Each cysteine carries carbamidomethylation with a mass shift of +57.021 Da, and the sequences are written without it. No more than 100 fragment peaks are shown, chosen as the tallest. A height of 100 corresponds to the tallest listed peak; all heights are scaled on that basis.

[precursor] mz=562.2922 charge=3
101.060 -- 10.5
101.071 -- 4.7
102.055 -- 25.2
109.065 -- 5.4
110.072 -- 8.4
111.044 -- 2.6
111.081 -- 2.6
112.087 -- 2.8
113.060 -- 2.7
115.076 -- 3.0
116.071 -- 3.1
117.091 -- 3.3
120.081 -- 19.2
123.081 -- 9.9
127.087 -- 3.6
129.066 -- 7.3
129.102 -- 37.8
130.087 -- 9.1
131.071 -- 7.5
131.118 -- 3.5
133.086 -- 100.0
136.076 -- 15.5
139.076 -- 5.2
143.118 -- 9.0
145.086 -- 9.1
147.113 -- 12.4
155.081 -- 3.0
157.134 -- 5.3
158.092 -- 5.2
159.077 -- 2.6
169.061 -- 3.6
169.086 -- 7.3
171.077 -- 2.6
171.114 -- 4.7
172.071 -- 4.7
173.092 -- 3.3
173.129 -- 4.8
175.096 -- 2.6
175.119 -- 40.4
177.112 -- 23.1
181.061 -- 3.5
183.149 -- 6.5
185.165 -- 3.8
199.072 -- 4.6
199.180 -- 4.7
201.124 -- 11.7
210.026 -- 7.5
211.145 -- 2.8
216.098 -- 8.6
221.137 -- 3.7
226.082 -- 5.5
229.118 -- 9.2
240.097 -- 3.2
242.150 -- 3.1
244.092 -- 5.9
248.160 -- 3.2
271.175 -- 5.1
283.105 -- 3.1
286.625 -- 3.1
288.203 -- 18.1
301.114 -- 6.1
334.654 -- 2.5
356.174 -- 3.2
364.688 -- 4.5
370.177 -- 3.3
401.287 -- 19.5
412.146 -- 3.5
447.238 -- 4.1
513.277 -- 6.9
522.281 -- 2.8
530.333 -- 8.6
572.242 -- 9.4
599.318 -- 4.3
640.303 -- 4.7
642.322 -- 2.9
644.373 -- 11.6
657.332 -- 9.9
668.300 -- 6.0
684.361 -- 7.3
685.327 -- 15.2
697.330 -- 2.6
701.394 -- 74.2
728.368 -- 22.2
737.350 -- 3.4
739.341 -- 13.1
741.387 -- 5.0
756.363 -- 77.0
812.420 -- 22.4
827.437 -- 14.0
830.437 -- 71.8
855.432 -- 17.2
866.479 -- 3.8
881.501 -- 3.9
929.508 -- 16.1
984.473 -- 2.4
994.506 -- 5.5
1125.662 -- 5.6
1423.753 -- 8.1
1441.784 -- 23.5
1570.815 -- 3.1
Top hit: NEGRDLAVEGNEIIR
Conf.: 99%
Chemical formula: C69H117N23O26
Theoretical neutral mass: 1683.8540 Da
Precursor mass error: +0.5 ppm
Explained intensity: 57%
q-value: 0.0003
Species: Arabidopsis thaliana
Precursor neutral mass: 1683.855 Da
Order not fixed by the main ion series: R4-D5
Peaks accounted for: 102.055 imm E | 112.087 imm R-NH3 | 143.118 internal AV-CO | 158.092 y1-NH3 | 171.114 internal AV | 172.071 internal GN | 175.119 y1 | 201.124 internal DL-CO | 216.098 a2 | 226.082 b2-H2O | 229.118 internal DL | 244.092 b2 | 271.175 y2-NH3 | 283.105 b3-H2O | 286.625 b5++ | 288.203 y2 | 301.114 b3 | 334.654 b6-NH3++ | 401.287 y3 | 530.333 y4 | 572.242 b5 | 644.373 y5 | 657.332 a6 | 668.300 b6-NH3 | 684.361 y6-NH3 | 685.327 b6 | 701.394 y6 | 728.368 a7 | 739.341 b7-NH3 | 756.363 b7 | 812.420 y7-H2O | 827.437 a8 | 830.437 y7 | 855.432 b8 | 929.508 y8 | 984.473 b9 | 1423.753 y13-H2O | 1441.784 y13 | 1570.815 y14

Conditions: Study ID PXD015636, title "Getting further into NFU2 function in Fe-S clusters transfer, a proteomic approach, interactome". Biological source: Arabidopsis thaliana. Experimental condition: material: aerial tissues of seedlings; time: 2 weeks old; extract: anti-GFP co-immunoprecipitation after formaldehyde crosslinking. Peptides were produced with trypsin as the protease. Spectra were acquired on Q Exactive. Peaks come from MaxQuant's processed lists, in which most multiply charged fragments are given as 1+.